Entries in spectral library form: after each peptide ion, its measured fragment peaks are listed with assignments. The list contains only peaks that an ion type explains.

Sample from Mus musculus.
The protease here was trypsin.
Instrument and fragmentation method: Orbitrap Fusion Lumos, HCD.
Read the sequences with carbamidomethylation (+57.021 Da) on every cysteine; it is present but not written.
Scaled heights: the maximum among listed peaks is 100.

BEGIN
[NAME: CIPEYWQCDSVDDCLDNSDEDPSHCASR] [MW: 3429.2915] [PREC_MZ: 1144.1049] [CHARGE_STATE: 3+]
# m/e	int %	label
133.04	7	a1
175.12	5	y1
199.11	7	PE-CO internal
227.10	26	PE internal
246.13	100	a2
262.15	5	y2
274.12	17	b2
333.19	6	y3
390.17	21	PEY internal
407.68	15	y7++
493.22	14	y4
630.28	8	y5
687.78	4	y12++
704.31	12	PEYWQ internal
717.31	4	y6
796.36	4	y7-H2O
814.36	76	y7
864.33	4	PEYWQC internal
929.39	7	y8
996.87	6	y17++
1040.41	3	y9-H2O
1053.07	10	y26+++
1058.43	9	y9
1089.91	6	y19++
1147.44	6	y20++
1173.46	8	y10
1218.93	4	y21-NH3++
1227.44	11	y21++
1260.49	6	y11
1282.46	5	y22-H2O++
1282.96	9	y22-NH3++
1291.46	4	y22++
1374.54	12	y12
1375.99	3	y23-NH3++
1384.52	9	y23++
1466.04	8	y24++
1489.55	8	y13
1570.09	4	y26-H2O++
1579.09	15	y26++
1762.67	4	y15
1992.75	3	y17
END
Est. probability: 99%

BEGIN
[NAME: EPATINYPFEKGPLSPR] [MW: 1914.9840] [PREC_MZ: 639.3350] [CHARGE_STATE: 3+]
# m/e	int %	label
136.08	59	immonium Y
175.12	9	y1
209.09	27	b2-H2O
228.13	9	y4-NH3++
329.18	9	TIN internal
381.18	23	b4-H2O
564.31	100	y10++
569.34	19	y5
626.36	41	y6
645.84	46	y11++
694.36	14	y12-NH3++
702.87	55	y12++
703.37	65	y12++ M+1
754.45	17	y7
759.41	31	y13++
759.91	39	y13++ M+1
809.93	17	y14++
845.46	14	y15++
883.50	12	y8
1127.62	39	y10
END
Est. probability: 99%

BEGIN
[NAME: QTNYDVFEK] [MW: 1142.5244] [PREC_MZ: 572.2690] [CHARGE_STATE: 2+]
# m/e	int %	label
120.08	15	immonium F
129.10	22	y1-H2O
130.09	14	y1-NH3
136.08	19	immonium Y
147.11	34	y1
202.12	10	a2
212.10	9	b2-H2O
213.09	19	b2-NH3
230.11	13	b2
250.12	8	NY-CO internal
258.14	34	y2-H2O
276.16	27	y2
277.12	7	FE internal
278.11	6	NY internal
327.13	21	b3-NH3
393.14	9	NYD internal
423.22	48	y3
490.19	10	b4-NH3
522.29	41	y4
563.26	100	prec-H2O++
604.23	28	b5-H2O
605.23	18	b5-NH3
637.32	59	y5
703.30	21	b6-H2O
800.38	34	y6
850.37	15	b7-H2O
897.40	10	y7-NH3
914.43	42	y7
979.41	11	b8-H2O
1015.47	17	y8
END
Est. probability: 99%

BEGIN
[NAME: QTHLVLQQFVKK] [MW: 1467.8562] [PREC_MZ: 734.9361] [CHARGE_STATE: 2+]
# m/e	int %	label
120.08	4	immonium F
129.10	31	y1-H2O
147.11	11	y1
185.17	13	LV-CO internal
212.10	10	b2-H2O
213.16	6	LV internal
223.15	6	HL-CO internal
251.15	14	HL internal
257.20	8	y2-H2O
275.21	20	y2
349.16	7	b3-H2O
350.15	20	b3-NH3
367.17	14	b3
463.23	14	b4-NH3
480.26	7	b4
562.30	18	b5-NH3
579.33	7	b5
620.38	17	y10++
649.41	7	y5
675.38	6	b6-NH3
725.93	46	prec-H2O++
726.43	100	prec-NH3++
777.46	11	y6
890.56	27	y7
989.61	37	y8
1102.70	17	y9
1239.75	9	y10
1240.76	14	y10 M+1
END
Est. probability: 99%